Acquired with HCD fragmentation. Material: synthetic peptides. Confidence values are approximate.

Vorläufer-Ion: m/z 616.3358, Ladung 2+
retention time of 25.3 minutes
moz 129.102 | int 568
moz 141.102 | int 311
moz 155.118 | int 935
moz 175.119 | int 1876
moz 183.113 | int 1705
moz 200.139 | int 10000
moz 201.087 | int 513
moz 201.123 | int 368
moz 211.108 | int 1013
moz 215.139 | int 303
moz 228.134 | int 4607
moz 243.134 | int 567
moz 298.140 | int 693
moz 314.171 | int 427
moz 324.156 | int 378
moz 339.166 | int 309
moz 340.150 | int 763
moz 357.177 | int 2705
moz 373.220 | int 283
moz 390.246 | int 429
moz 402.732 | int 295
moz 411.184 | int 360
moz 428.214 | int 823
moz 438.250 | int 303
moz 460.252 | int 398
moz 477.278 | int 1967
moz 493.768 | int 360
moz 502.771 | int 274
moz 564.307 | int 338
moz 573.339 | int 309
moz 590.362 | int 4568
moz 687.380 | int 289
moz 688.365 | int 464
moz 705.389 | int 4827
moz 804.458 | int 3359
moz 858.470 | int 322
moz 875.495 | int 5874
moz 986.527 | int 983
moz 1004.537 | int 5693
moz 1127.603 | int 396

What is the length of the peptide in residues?
Peptide length = 11 residues.

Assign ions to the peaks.
175.119 y1 +R
390.246 y3 +SK
477.278 y4 +S
590.362 y5 +I
705.389 y6 +D
804.458 y7 +V
402.732 y7 2+
875.495 y8 +A
438.250 y8 2+
1004.537 y9 +E
502.771 y9 2+
228.134 b2 +NL
357.177 b3 +E
428.214 b4 +A
373.220 y3-NH3
460.252 y4-NH3
573.339 y5-NH3
687.380 y6-H2O
688.365 y6-NH3
858.470 y8-NH3
986.527 y9-H2O
493.768 y9-H2O 2+
211.108 b2-NH3
339.166 b3-H2O
340.150 b3-NH3
411.184 b4-NH3
200.139 a2
183.113 IS-H2O internal
201.087 EA internal
201.123 IS internal
215.139 LE-CO internal
243.134 LE internal
314.171 LEA internal

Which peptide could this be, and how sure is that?
NLEAVDISSKR
Confidence: firm, 99%

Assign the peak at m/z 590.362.
The ion at m/z 590.362 is y5, corresponding to the last 5 residues (ISSKR), charge 1+.